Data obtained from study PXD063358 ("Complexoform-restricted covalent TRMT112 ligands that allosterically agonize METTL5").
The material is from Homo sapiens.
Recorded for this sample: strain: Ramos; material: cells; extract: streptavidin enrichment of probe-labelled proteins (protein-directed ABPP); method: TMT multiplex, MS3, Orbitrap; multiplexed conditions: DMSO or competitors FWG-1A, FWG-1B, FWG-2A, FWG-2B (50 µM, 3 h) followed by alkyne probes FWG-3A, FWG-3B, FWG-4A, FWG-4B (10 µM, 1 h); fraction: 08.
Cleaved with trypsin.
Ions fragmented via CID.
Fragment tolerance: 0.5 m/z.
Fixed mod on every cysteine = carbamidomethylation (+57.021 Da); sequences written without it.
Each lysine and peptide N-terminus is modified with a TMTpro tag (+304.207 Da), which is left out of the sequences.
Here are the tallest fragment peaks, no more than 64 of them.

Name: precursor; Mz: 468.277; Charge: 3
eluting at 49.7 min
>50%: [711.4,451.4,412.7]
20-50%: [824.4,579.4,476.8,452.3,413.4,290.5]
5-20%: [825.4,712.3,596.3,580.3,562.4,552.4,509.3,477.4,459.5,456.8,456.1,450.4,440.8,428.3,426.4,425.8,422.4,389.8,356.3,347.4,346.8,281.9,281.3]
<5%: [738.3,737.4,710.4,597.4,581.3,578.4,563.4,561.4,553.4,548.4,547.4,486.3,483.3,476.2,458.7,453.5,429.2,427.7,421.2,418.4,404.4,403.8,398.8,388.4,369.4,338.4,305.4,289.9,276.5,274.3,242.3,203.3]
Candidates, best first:
1) FGSDLQK 0.99
Formula: C51[13C]14H105N11[15N]4O18 | Calculated monoisotopic mass: 1401.8113 Da | Intensity explained: 61% | Bond coverage: 5 of 6 | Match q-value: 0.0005 | Organism: Homo sapiens
Marked peaks: 451.4 is y1; 579.4 is y2; 290.5 is y2 2+; 509.3 is b2; 596.3 is b3; 711.4 is b4; 356.3 is b4 2+; 824.4 is b5; 412.7 is b5 2+; 562.4 is y2-NH3; 476.8 is b6 2+ or y6 2+; 563.4 is y2-NH3 13C; 580.3 is y2 13C; 597.4 is b3 13C; 712.3 is b4 13C; 825.4 is b5 13C